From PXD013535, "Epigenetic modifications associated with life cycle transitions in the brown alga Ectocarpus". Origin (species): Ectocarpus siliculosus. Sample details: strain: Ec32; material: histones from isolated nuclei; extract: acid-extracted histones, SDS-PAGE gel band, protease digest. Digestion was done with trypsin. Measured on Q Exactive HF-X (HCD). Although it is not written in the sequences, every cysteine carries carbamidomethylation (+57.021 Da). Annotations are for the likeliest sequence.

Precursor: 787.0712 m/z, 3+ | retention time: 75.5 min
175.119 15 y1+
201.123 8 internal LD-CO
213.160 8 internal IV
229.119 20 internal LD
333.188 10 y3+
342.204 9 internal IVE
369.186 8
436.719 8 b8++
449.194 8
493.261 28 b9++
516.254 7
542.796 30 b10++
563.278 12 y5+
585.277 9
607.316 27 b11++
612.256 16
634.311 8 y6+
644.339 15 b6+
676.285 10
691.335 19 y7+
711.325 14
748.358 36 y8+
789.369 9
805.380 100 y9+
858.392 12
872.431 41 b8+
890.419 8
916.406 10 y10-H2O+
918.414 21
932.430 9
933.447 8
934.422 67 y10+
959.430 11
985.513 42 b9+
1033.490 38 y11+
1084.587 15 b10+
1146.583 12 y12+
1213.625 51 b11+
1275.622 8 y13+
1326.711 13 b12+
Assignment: RTLDGTPMIVEIVEGGGATESAR
Confidence: very strong, 99%
Modifications: none
Elemental formula: C98H167N29O36S
Theoretical neutral mass: 2358.1849 Da
Protein's organism: Ectocarpus siliculosus